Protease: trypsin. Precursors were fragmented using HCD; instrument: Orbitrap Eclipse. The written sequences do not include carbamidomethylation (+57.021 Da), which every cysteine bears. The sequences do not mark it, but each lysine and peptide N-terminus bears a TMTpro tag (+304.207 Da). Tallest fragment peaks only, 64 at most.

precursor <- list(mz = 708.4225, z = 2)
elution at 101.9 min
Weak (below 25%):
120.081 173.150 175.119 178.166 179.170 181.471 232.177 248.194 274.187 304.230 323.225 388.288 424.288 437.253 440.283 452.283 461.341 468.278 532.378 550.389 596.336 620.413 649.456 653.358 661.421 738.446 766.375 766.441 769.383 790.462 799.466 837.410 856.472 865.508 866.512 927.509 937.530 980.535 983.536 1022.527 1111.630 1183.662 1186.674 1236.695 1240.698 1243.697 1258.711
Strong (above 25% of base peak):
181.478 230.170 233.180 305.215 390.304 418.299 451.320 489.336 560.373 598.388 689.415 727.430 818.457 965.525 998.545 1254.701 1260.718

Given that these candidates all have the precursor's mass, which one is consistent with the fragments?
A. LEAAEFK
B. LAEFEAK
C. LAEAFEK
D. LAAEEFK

Answer D: LAAEEFK. b and y ion matches: 8 for A, 6 for B, 8 for C and 12 for D.

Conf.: 0.90
Could also be: IAAEEFK, 0.05
Ions assigned under the best match: 451.320 [y1]; 598.388 [y2]; 727.430 [y3]; 856.472 [y4]; 927.509 [y5]; 998.545 [y6]; 418.299 [b1]; 489.336 [b2]; 560.373 [b3]; 689.415 [b4]; 818.457 [b5]; 965.525 [b6]; 980.535 [y6-H2O]; 390.304 [a1]; 461.341 [a2]; 532.378 [a3]; 661.421 [a4]; 790.462 [a5]; 937.530 [a6]; 120.081 [imm. F]; 305.215 [whole tag]